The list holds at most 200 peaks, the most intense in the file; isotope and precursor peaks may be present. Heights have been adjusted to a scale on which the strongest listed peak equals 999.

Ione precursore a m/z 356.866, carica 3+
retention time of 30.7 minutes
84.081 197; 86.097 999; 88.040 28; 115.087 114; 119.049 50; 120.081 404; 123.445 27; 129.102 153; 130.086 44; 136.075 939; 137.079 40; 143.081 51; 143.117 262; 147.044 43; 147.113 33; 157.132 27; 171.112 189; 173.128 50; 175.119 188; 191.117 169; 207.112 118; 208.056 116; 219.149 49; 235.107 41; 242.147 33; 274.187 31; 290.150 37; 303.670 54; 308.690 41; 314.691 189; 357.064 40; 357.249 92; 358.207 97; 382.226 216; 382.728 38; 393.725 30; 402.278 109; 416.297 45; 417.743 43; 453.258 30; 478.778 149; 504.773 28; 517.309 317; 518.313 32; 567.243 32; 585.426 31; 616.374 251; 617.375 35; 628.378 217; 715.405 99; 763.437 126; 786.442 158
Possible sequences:
1. YAAFVDKVR [firm]
Calculated mass: 1067.5764 Da
Intensity explained: 49%
Backbone bonds with an ion: 8 of 8
Residues the ladder does not order: none
Peaks accounted for: {"84.081": "immonium K-NH3", "88.040": "immonium D", "115.087": "int(AA-CO)", "120.081": "immonium F", "136.075": "immonium Y", "137.079": "immonium Y 13C", "143.081": "int(AA)", "175.119": "y1+", "207.112": "a2+", "235.107": "b2+", "274.187": "y2+", "290.150": "int(AAF)", "308.690": "y5++", "382.226": "y6++", "382.728": "y6++ 13C", "402.278": "y3+", "417.743": "y7++", "453.258": "y8++", "517.309": "y4+", "518.313": "y4+ 13C", "616.374": "y5+", "617.375": "y5+ 13C", "763.437": "y6+"}
Probably co-isolated: IGLASPDKIR, 3+, precursor 357.22. Ions: b2+ 171.112, y3+ 416.297, y5+ 628.378, y6+ 715.405, y7+ 786.442

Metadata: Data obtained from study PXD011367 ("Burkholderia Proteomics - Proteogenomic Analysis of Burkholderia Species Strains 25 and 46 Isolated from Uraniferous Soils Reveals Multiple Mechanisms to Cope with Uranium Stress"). This one is from Burkholderia sp. H5.7(2011). Recorded for this sample: strain: SRS-46; genome: SAMN08567954; material: cells; treatment: untreated (no uranium); dose: 0 µM uranium; time: 1 day; medium: 4 M medium with 0.04% yeast extract. The proteins had been digested by trypsin. The peptides were measured on Q Exactive.